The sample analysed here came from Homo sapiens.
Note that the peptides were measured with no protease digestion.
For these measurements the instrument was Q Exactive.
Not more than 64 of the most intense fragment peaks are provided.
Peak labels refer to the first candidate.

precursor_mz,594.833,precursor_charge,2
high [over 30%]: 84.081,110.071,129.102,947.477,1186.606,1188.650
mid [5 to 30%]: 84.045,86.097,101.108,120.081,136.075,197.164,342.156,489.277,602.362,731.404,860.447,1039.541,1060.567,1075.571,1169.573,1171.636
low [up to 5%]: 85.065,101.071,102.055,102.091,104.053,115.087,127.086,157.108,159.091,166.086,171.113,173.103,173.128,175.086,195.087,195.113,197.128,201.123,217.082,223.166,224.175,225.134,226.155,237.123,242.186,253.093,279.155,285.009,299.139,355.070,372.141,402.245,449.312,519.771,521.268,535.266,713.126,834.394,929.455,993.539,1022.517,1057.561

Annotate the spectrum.
Imm-E-H2O 84.05; Imm-K-NH3 84.08; Imm-L/I 86.10; a1 101.11; Imm-E 102.06; b2-H2O 224.18; b2 242.19; y4 402.25; y5 489.28; y6 602.36; y7 731.40; y8 860.45; y9 947.48; b10-H2O 1039.54; b10 1057.56; y10 1060.57; prec 1188.65

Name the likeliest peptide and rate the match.
KLSEELSGGRL (99%)

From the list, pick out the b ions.
b2 and b10.

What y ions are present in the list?
y4, y5, y6, y7, y8, y9 and y10.

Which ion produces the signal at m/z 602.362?
m/z 602.362 represents y6, namely the last 6 residues (LSGGRL), charge 1+.

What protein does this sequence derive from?
Actin-related protein 3 (ACTR3, P61158), residues 348 to 358.